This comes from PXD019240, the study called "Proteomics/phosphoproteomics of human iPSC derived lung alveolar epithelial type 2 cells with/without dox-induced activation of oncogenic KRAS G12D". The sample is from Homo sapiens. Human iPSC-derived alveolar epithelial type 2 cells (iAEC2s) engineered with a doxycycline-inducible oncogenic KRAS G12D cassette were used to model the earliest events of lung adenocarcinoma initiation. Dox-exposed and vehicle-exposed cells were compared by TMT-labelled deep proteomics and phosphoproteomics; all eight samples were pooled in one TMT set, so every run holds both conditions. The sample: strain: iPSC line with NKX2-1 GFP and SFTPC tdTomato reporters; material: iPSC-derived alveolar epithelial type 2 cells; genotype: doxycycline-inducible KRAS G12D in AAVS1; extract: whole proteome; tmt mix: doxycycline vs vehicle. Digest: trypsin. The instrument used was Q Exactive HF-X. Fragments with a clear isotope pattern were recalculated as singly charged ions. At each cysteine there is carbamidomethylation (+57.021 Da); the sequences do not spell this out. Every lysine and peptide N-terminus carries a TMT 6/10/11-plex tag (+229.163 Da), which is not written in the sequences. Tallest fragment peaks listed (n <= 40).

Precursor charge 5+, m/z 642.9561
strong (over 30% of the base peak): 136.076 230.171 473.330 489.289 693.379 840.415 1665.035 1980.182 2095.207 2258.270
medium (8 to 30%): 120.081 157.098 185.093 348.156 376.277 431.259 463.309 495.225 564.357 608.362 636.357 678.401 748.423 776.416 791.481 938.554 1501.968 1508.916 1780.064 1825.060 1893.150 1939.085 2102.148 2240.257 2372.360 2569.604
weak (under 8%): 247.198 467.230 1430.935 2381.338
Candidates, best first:
- TTGFGM(ox)IYDSLDYAKKNEPK, high
Precursor error: -0.4 ppm | Share of listed intensity explained: 73% | Backbone bonds with an ion: 14 of 19 | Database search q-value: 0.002 | Order not fixed by the main ion series: T1-G3, K15-E18
Assigned peaks: {"376.28": "y1", "473.33": "y2", "1430.94": "y6", "1501.97": "y7", "1665.04": "y8", "1780.06": "y9", "1893.15": "y10", "1980.18": "y11", "2095.21": "y12", "2258.27": "y13", "489.29": "b3", "636.36": "b4", "693.38": "b5", "840.42": "b6", "2240.26": "y13-H2O", "776.42": "b6-CH4SO", "608.36": "a4", "120.08": "immonium F", "136.08": "immonium Y", "230.17": "intact tag"}